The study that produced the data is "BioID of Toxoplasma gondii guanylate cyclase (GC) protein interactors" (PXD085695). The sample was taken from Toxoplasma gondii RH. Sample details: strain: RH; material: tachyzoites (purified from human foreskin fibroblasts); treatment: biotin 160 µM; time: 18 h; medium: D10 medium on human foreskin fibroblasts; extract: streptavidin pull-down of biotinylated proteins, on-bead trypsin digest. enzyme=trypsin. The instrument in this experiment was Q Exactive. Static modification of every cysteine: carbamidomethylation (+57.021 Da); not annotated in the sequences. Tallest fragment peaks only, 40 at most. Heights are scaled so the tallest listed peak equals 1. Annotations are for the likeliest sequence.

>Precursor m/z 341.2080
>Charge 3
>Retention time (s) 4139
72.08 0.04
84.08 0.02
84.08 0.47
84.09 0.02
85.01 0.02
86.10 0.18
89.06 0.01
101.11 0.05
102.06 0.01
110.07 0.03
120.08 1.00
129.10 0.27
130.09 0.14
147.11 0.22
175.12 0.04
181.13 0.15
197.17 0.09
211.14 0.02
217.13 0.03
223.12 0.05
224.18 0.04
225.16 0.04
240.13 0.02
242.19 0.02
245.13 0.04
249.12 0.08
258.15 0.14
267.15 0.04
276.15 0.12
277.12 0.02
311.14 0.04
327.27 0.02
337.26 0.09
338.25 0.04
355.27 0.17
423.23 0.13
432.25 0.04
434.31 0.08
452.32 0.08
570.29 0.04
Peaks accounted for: Imm-K-NH3 = 84.08, Imm-L/I = 86.10, a1 = 101.11, Imm-E = 102.06, Imm-F = 120.08, y1-H2O = 129.10, y1-NH3 = 130.09, y1 = 147.11, int. LP = 211.14, int. PF-CO = 217.13, b2-H2O = 224.18, b2-NH3 = 225.16, b2 = 242.19, int. PF = 245.13, int. FE-CO = 249.12, y2-H2O = 258.15, y2 = 276.15, int. FE = 277.12, a3 = 327.27, b3-H2O = 337.26, b3-NH3 = 338.25, b3 = 355.27, y3 = 423.23, b4-H2O = 434.31, b4 = 452.32, y4 = 570.29
Peptide call: KLLPFFEK
Match confidence: near certain, 99%
Could also be: none found
Bonds covered: 6 of 7; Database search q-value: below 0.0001; Source protein: 40S ribosomal protein S6 (BN1205_008650, B9PVR5); Position in protein: 23-30